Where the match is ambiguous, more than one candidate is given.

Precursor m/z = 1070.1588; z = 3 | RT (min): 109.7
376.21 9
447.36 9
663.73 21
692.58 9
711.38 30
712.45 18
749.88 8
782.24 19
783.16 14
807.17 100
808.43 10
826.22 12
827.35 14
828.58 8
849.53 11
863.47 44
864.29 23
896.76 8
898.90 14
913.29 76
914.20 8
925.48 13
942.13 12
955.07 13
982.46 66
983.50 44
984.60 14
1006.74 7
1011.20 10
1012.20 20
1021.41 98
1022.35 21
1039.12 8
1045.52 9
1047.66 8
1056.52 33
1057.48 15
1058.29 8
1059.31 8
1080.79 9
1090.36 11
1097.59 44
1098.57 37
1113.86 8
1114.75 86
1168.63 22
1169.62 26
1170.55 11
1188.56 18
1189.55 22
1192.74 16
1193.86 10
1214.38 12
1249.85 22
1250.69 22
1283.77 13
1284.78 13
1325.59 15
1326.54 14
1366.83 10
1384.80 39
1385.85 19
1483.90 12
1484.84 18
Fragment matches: 376.21: y1 +K[TMT6plex] | 447.36: y2 +A | 711.38: y4 +TY | 925.48: y6 +VD | 982.46: y7 +G | 1097.59: y8 +N[Deamidated] | 1168.63: y9 +A | 1283.77: y10 +D | 1384.80: y11 +T | 1483.90: y12 +V | 1011.20: y17^2 | 1214.38: y20^2 +FC[Carbamidomethyl]V | 782.24: b4 | 1188.56: b7 +FC[Carbamidomethyl]V | 1325.59: b8 +H | 807.17: b11^2 +GDD | 863.47: b12^2 +I | 913.29: b13^2 +V | 1021.41: b15^2 +TD | 1056.52: b16^2 +A | 1113.86: b17^2 +N[Deamidated] | 1249.85: b20^2 +GVD | 808.43: y5-H2O | 1012.20: b15-H2O^2 | 1047.66: b16-H2O^2 | 712.45: y4 isotope | 983.50: y7 isotope | 1098.57: y8 isotope | 1326.54: b8 isotope | 1385.85: y11 isotope
Proposed sequence: [TMT6plex]-YNC[Carbamidomethyl]DFC[Carbamidomethyl]VHGDDIVTDAN[Deamidated]GVDTYAK[TMT6plex] (confidence 0.98)
Modified residues: a TMT 6/10/11-plex tag on the N-terminus, carbamidomethylation on C3, carbamidomethylation on C6, deamidation on N17 and a TMT 6/10/11-plex tag on K24
Formula: C132[13C]8H208N32[15N]2O48S2
Monoisotopic mass: 3207.4531 Da
Precursor mass error: +0.5 ppm
Explained intensity: 63%
Cleavages seen: 14 of 23
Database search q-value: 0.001
Organism: Paratrimastix pyriformis

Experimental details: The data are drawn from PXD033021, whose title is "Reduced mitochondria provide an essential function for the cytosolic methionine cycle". Species of origin: Paratrimastix pyriformis. Conditions of this sample: material: cells; tmt channels: differential centrifugation subcellular fractions (LOPIT). The proteins were cleaved with trypsin. Data were collected with CID fragmentation on Orbitrap Fusion. MS2 resolution: low (0.5 m/z tolerance).